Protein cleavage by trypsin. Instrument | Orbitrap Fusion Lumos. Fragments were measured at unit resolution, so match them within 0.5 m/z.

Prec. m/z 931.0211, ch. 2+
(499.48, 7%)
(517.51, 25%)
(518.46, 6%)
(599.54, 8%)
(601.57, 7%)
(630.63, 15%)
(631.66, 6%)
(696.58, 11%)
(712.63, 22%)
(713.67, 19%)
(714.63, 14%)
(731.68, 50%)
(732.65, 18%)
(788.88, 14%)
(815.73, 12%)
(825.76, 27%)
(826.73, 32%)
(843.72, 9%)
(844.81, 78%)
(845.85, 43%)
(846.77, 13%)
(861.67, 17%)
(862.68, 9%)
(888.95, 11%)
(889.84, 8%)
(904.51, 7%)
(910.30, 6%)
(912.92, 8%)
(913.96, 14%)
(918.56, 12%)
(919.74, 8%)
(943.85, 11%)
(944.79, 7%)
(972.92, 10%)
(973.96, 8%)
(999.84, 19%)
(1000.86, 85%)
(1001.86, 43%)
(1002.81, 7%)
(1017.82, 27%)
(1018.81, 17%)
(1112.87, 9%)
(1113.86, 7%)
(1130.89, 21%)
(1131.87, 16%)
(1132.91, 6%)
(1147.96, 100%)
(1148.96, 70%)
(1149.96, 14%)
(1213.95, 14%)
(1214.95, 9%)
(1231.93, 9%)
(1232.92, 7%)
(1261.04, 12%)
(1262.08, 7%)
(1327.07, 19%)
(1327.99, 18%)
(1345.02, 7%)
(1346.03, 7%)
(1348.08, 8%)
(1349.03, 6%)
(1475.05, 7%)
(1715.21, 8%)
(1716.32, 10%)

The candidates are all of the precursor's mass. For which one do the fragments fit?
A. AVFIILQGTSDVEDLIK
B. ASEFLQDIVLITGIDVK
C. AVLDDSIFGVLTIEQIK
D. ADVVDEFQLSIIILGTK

Final answer: C, AVLDDSIFGVLTIEQIK. The b and y ion matches total 4 for A, 3 for B, 18 for C and 6 for D.

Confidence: 0.99
Fragment assignments: y4 (517.51), y5 (630.63), y6 (731.68), y7 (844.81), y8 (943.85), y9 (1000.86), y10 (1147.96), y11 (1261.04), y12 (1348.08), b6 (601.57), b8 (861.67), b9 (918.56), b10 (1017.82), b12 (1231.93), b13 (1345.02), b16 (1715.21), y4-H2O (499.48), y7-H2O (826.73), b7-H2O (696.58), b8-H2O (843.72), b10-H2O (999.84), b11-H2O (1112.87), b12-H2O (1213.95), b11 or y10-NH3 (1130.89), y4 isotope (518.46), y5 isotope (631.66), y6 isotope (732.65), y7 isotope (845.85), b8 isotope (862.68), b9 isotope (919.74), y8 isotope (944.79), y9 isotope (1001.86), b10 isotope (1018.81), y10 isotope (1148.96), b12-H2O isotope (1214.95), b12 isotope (1232.92), y11 isotope (1262.08), b13 isotope (1346.03), y12 isotope (1349.03), b16 isotope (1716.32)